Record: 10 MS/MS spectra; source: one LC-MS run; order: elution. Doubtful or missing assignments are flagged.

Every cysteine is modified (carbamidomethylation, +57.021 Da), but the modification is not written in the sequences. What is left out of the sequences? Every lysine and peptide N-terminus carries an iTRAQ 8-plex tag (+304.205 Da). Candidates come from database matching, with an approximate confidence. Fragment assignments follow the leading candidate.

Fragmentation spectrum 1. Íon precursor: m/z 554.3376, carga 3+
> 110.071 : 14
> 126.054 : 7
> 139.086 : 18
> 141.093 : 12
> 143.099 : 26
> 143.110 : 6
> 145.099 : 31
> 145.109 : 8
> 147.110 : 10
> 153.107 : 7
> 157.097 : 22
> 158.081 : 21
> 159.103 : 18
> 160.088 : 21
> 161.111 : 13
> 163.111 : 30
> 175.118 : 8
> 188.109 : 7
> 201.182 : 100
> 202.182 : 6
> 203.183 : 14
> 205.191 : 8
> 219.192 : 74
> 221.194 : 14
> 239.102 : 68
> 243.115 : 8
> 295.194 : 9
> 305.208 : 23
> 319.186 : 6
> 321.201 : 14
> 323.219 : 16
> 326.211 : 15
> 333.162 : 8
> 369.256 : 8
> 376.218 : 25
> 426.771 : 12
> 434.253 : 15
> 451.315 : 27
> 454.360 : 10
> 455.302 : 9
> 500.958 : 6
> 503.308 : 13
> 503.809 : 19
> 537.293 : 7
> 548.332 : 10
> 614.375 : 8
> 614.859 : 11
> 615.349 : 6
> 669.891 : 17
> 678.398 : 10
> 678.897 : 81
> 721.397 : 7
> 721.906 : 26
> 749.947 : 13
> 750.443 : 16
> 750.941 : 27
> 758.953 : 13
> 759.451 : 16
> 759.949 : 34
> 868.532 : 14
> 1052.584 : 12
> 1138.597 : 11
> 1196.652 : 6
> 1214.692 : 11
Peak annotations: none made
Likeliest peptide: no reliable match

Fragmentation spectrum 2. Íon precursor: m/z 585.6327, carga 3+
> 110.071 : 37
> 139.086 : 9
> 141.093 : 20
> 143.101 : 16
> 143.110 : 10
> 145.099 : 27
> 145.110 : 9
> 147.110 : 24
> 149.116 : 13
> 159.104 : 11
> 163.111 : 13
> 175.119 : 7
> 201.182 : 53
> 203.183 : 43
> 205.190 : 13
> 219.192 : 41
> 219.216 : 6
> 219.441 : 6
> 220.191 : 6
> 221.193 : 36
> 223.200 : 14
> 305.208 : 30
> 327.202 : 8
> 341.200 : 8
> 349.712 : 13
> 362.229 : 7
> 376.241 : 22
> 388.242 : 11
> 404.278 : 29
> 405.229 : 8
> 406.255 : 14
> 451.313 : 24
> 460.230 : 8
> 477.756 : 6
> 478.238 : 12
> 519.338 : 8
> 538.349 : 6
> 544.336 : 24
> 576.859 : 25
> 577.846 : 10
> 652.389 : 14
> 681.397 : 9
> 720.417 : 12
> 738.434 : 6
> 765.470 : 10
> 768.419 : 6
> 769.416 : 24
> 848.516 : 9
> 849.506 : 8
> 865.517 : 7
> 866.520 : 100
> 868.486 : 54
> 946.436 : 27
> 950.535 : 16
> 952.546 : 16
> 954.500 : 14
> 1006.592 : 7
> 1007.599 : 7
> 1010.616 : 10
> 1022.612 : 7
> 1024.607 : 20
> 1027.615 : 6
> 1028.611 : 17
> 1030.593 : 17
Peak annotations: none made
Likeliest peptide: none found

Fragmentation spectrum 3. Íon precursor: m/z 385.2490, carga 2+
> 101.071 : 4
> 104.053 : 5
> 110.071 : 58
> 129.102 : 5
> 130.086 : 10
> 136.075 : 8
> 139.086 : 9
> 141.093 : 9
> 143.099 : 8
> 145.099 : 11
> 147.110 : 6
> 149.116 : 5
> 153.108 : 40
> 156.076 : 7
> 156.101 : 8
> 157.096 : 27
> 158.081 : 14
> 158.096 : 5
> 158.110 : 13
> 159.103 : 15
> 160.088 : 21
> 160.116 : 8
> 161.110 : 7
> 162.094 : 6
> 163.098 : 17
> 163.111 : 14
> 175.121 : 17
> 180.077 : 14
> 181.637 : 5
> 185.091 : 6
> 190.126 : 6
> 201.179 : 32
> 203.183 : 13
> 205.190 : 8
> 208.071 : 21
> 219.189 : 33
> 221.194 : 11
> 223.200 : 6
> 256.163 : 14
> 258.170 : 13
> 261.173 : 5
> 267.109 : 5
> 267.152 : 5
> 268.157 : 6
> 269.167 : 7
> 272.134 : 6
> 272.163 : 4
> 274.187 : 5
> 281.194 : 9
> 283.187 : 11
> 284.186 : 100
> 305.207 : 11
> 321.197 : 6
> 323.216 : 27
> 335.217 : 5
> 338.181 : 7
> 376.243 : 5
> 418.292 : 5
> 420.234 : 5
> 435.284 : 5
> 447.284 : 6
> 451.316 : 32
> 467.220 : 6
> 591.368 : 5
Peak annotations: none made
Likeliest peptide: unidentified

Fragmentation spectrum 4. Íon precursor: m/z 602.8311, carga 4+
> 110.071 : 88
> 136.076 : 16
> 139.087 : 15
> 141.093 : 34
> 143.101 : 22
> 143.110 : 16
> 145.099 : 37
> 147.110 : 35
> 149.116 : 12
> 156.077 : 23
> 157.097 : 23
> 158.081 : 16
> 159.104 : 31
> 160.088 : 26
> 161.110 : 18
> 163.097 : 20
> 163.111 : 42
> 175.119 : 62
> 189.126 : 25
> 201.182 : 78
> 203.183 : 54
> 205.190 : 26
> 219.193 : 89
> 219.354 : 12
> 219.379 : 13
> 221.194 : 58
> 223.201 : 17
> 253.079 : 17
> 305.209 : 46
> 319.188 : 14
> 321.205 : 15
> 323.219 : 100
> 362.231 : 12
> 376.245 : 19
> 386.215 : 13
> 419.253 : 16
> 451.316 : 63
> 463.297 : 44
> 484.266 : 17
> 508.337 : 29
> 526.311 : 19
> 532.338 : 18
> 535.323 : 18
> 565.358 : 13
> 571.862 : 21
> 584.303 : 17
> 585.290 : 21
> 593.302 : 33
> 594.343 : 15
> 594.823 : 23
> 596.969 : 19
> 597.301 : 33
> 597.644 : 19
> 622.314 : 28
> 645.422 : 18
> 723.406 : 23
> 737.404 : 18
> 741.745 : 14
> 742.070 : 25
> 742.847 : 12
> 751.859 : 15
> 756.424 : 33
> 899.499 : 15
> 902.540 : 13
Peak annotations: none made
Likeliest peptide: unknown

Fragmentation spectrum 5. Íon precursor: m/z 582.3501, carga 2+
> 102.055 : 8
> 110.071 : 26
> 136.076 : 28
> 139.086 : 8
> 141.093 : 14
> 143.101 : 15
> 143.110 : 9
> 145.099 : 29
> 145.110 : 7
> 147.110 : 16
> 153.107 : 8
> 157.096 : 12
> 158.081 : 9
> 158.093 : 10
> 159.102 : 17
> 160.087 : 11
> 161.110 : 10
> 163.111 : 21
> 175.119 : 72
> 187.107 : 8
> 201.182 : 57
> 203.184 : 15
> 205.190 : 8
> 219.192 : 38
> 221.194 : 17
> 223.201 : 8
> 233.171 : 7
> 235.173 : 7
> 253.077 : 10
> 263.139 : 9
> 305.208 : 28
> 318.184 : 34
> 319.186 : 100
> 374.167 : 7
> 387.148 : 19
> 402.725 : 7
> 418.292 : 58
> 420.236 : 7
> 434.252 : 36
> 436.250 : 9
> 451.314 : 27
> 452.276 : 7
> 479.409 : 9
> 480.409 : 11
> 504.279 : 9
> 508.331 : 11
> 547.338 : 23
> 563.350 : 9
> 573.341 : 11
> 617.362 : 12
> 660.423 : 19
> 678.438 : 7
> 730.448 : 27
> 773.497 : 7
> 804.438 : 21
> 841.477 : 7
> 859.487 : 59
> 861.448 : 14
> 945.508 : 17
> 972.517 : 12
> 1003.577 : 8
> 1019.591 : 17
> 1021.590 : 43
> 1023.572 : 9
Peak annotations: {"y1": 175.119, "y4": 504.279, "y5": 617.362, "y6": 730.448, "b1": 434.252, "b2": 547.338, "b3": 660.423, "b4": 773.497, "y1-17": 158.093, "y3-17": 374.167, "precursor-18^2": 573.341, "imm(E)": 102.055}
Likeliest peptide: ELILSER (prob. 0.65); else something else (prob. 0.35)

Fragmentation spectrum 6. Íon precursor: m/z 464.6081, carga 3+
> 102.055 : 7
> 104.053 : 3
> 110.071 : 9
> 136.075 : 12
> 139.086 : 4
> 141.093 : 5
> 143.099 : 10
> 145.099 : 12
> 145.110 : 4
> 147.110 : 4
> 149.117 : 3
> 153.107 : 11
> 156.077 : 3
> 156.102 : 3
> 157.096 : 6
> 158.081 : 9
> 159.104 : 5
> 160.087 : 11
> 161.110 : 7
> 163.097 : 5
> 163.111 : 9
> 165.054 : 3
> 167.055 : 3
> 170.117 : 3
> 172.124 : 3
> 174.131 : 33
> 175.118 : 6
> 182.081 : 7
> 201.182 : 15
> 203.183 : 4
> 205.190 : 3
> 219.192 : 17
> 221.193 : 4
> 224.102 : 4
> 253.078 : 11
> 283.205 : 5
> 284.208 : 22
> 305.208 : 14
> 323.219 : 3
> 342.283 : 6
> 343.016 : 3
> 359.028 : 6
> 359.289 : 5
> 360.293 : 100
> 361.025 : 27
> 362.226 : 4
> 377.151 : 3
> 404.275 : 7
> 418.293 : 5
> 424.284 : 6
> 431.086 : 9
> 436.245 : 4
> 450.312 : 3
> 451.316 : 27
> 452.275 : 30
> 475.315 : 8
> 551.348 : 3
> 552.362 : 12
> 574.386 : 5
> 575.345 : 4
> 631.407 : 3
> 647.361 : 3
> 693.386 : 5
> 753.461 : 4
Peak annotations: {"y1": 451.316, "y2": 552.362, "b1": 452.275, "b4": 693.386, "a1": 424.284}
Likeliest peptide: FPSGFTK (prob. 0.60); else something else (prob. 0.40)

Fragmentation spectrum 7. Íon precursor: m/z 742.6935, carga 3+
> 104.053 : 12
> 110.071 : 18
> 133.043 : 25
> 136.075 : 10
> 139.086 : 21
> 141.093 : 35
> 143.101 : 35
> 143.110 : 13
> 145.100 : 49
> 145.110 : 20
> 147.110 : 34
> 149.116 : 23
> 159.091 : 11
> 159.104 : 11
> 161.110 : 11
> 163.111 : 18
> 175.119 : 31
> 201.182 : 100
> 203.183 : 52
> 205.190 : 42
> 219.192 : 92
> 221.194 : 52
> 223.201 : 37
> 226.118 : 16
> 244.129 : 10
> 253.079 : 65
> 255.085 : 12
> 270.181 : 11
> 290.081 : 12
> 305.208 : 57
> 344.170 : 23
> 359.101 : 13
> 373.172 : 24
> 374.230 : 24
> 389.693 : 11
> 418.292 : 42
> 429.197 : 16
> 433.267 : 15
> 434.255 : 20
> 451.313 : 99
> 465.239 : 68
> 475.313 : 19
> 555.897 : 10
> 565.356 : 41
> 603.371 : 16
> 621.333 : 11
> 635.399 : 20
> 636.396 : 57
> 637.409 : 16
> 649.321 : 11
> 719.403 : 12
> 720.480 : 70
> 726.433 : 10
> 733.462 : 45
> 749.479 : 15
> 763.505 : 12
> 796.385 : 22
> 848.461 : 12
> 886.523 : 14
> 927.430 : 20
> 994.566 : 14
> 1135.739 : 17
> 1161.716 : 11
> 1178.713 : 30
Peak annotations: {"y1": 451.313, "y2": 565.356, "y3": 636.396, "y4": 749.479, "b1": 465.239, "b3": 649.321, "b4": 796.385, "b5": 927.430, "a3": 621.333, "imm(M)": 104.053, "imm(C(cam))": 133.043, "whole tag": 305.208}
Likeliest peptide: CPSFMTCCELANK (prob. 0.95)
Intensity explained: 24%; Residues the ladder does not order: P2-S3, T6-E9

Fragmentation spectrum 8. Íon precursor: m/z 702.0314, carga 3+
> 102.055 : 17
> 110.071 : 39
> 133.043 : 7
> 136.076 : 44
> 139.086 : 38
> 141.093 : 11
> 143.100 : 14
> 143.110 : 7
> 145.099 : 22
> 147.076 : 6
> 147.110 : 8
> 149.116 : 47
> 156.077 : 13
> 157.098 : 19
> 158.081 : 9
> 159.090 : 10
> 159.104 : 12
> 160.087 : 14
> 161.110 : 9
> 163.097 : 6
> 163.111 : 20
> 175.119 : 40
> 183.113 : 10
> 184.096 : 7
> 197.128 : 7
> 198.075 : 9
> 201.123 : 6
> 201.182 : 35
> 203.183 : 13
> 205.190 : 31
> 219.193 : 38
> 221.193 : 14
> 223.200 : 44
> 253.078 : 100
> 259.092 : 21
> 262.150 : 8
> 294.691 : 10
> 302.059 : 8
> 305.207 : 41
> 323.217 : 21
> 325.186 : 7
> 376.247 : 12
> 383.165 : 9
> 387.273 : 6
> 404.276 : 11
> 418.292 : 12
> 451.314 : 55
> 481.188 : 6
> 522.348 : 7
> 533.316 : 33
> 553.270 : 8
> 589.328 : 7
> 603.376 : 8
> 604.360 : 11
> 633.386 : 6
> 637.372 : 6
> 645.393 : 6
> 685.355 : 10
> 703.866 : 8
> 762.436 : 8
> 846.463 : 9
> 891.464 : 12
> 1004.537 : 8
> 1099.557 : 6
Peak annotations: {"y1": 451.314, "y2^2": 294.691, "y3": 645.393, "b1": 376.247, "b4": 633.386, "b6": 891.464, "imm(E)": 102.055, "imm(H)": 110.071, "imm(Y)": 136.076, "whole tag": 305.207}
Likeliest peptide: ASAVEEYFEEGHK (prob. 0.75); else something else (prob. 0.25)

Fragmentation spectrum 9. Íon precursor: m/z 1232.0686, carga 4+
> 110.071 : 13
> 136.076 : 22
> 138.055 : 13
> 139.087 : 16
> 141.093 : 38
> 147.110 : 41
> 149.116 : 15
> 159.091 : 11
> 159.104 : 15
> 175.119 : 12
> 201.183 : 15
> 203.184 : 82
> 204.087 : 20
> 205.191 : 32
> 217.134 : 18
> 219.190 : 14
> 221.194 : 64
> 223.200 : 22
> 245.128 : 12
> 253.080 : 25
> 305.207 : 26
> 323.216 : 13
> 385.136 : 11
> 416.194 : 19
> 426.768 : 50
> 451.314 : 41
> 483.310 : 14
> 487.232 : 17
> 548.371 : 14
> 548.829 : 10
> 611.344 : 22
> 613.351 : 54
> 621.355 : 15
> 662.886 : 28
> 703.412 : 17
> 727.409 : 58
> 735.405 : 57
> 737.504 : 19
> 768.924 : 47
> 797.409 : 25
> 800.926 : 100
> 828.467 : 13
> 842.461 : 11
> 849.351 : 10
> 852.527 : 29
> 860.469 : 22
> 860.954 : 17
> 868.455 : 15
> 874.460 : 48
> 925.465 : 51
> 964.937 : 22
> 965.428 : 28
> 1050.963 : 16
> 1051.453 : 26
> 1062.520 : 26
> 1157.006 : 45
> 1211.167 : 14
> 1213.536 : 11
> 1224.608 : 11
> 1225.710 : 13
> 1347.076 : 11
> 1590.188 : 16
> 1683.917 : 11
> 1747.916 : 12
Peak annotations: none made
Likeliest peptide: unknown

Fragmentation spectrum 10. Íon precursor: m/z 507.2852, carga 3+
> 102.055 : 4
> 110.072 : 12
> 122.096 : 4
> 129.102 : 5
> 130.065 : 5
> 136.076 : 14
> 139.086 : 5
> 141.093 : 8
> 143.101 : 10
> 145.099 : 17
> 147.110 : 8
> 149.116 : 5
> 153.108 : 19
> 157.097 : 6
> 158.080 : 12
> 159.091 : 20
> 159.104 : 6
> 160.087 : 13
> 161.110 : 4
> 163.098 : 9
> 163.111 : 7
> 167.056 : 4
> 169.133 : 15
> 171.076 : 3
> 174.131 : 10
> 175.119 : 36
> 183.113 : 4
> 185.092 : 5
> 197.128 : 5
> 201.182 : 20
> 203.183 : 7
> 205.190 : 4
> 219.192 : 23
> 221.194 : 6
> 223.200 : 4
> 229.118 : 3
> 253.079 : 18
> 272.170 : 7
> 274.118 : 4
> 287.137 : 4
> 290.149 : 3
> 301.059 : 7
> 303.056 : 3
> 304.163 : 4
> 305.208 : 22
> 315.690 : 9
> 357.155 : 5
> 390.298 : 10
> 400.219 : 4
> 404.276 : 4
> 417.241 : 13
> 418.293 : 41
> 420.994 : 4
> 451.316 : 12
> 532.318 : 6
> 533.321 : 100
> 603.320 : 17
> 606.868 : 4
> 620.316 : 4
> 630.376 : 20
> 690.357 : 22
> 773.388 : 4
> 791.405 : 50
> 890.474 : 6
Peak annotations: {"y1": 175.119, "y2": 304.163, "y3": 417.241, "y4": 603.320, "y5": 690.357, "y6": 791.405, "y7": 890.474, "b1": 418.293, "b2": 533.321, "b3": 630.376, "y2-17": 287.137, "y3-17": 400.219, "y6-18": 773.388, "a1": 390.298, "int. PV-28": 169.133, "int. PV": 197.128, "int. SW": 274.118, "imm(E)": 102.055, "imm(W)": 159.091}
Likeliest peptide: IDPVTSWLER (prob. 0.99)
Intensity explained: 50%; Residues the ladder does not order: none

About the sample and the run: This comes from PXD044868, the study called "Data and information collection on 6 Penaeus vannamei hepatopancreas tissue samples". Sample source (organism): Penaeus vannamei. Experimental condition: material: hepatopancreas; treatment: white spot syndrome virus infection; time: 12 h post infection. Proteins were proteolysed with trypsin. Which instrument? Q Exactive HF.